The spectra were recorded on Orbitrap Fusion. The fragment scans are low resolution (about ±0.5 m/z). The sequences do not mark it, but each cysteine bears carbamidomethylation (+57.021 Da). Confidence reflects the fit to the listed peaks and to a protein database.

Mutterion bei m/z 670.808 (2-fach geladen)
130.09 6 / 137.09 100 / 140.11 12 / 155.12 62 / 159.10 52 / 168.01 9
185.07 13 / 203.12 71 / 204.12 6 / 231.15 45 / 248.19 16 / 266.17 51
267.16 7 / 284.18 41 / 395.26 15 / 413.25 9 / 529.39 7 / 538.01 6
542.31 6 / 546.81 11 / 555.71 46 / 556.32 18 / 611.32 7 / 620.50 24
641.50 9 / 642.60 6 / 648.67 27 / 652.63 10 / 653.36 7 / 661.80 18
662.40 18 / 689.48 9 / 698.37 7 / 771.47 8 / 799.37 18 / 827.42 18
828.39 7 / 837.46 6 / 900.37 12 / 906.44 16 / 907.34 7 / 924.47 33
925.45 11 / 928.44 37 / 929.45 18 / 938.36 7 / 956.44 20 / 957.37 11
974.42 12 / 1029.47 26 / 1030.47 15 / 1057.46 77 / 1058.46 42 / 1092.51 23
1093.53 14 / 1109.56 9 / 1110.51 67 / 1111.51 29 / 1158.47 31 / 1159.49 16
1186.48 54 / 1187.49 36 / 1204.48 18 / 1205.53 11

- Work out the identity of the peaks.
  - y1-H2O, 137.09
- y1, 155.12
- Imm-W, 159.10
- a2, 203.12
- b2, 231.15
- y2-H2O, 266.17
- y2, 284.18
- y3-H2O, 395.26
- y3, 413.25
- b8++, 529.39
- y4, 542.31
- y8-H2O++, 546.81
- y8++, 555.71
- y9-H2O++, 611.32
- y9++, 620.50
- prec-H2O++, 661.80
- b6, 799.37
- y6, 837.46
- y7-H2O, 906.44
- y7, 924.47
- y7 13C, 925.45
- b7, 928.44
- b7 13C, 929.45
- a8, 1029.47
- b8, 1057.46
- b8 13C, 1058.46
- y8-H2O, 1092.51
- y8, 1110.51
- y8 13C, 1111.51
- b9, 1186.48
- b9 13C, 1187.49

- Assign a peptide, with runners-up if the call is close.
  #1 TEWSR[+10.0083]EEEEK[+8.0142] (confidence 99%)

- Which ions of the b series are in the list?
  b2, b6, b7, b8 and b9.